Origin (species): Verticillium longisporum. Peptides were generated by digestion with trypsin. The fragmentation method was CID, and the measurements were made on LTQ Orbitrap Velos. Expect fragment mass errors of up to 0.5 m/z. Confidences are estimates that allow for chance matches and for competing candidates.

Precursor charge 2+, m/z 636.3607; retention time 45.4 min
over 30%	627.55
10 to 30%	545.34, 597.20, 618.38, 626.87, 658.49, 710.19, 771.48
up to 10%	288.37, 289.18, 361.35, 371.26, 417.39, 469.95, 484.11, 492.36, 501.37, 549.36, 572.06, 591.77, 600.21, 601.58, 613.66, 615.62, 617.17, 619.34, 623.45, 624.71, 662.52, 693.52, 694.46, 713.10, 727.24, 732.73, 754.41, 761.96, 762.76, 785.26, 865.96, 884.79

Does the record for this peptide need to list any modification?
Yes. Modification entry: carbamidomethylation on C2.

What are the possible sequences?
QC[Carbamidomethyl]VILLQELR (very high, 99%)

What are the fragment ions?
  289.18 b2
  371.26 b3-NH3
  417.39 y3
  501.37 b4
  545.34 y4
  597.20 b5-NH3
  627.55 p-H2O(2+)
  658.49 y5
  771.48 y6
  884.79 y7